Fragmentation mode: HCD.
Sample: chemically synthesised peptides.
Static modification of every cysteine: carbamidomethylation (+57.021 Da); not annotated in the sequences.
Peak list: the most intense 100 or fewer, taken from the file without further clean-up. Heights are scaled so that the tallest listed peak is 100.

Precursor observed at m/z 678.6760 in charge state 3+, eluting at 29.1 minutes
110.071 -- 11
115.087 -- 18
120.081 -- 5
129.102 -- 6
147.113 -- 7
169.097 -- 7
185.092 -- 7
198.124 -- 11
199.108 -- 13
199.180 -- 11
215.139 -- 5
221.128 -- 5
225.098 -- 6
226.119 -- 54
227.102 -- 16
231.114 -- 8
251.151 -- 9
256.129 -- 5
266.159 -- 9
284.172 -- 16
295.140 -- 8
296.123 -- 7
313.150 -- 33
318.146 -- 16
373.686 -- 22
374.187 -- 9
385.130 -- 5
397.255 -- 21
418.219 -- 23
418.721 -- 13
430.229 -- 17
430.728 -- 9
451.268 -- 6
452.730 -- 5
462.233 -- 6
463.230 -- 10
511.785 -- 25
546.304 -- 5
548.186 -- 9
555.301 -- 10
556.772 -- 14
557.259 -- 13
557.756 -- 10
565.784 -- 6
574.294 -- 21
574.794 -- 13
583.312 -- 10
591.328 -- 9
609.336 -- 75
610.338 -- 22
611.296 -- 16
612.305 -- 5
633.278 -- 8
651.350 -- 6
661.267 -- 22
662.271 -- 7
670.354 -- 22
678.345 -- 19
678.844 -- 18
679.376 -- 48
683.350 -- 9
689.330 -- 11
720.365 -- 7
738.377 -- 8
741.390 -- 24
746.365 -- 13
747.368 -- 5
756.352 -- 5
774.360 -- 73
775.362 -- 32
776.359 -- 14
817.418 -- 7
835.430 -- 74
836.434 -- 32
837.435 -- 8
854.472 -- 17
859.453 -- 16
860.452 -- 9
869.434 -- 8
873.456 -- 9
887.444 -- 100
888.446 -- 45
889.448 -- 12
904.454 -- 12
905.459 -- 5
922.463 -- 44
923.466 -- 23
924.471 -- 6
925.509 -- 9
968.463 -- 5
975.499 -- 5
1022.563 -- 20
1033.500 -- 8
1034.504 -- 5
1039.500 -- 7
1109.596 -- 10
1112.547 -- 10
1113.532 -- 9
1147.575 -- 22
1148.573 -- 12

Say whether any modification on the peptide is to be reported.
No.

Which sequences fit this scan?
LISHCYIPQSPEPDLHK - 99%

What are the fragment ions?
110.071 -> imm(H) | 129.102 -> y1-H2O | 147.113 -> y1 | 185.092 -> int. SP | 198.124 -> int. PQ-CO | 199.108 -> int. PE-CO | 199.180 -> a2 | 225.098 -> int. SH | 226.119 -> int. PQ | 227.102 -> int. PE | 251.151 -> int. LH | 266.159 -> y2-H2O | 284.172 -> y2 | 295.140 -> int. PQS-H2O | 313.150 -> int. PQS | 385.130 -> int. SHC | 397.255 -> y3 | 418.219 -> y7 2+ | 418.721 -> y7 2+ isotope | 451.268 -> b4 | 452.730 -> y8-H2O 2+ | 463.230 -> int. PDLH | 565.784 -> y10-NH3 2+ | 574.294 -> y10 2+ | 574.794 -> y10 2+ isotope | 591.328 -> y5-H2O | 609.336 -> y5 | 610.338 -> y5 isotope | 611.296 -> b5 | 689.330 -> int. PEPDLH | 720.365 -> y6-H2O | 738.377 -> y6 | 746.365 -> a6 | 747.368 -> a6 isotope | 756.352 -> b6-H2O | 774.360 -> b6 | 775.362 -> b6 isotope | 776.359 -> b6 2nd isotope | 817.418 -> y7-H2O | 835.430 -> y7 | 836.434 -> y7 isotope | 837.435 -> y7 2nd isotope | 859.453 -> a7 | 860.452 -> a7 isotope | 869.434 -> b7-H2O | 887.444 -> b7 | 888.446 -> b7 isotope | 889.448 -> b7 2nd isotope | 904.454 -> y8-H2O | 905.459 -> y8-H2O isotope | 922.463 -> y8 | 923.466 -> y8 isotope | 924.471 -> y8 2nd isotope | 1033.500 -> y9-NH3 | 1034.504 -> y9-NH3 isotope | 1112.547 -> b9 | 1147.575 -> y10 | 1148.573 -> y10 isotope

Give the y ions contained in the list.
y1, y2, y3, y5, y6, y7, y8 and y10.

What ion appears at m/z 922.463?
The signal at m/z 922.463 is annotated y8: the last 8 residues (SPEPDLHK), charge 1+.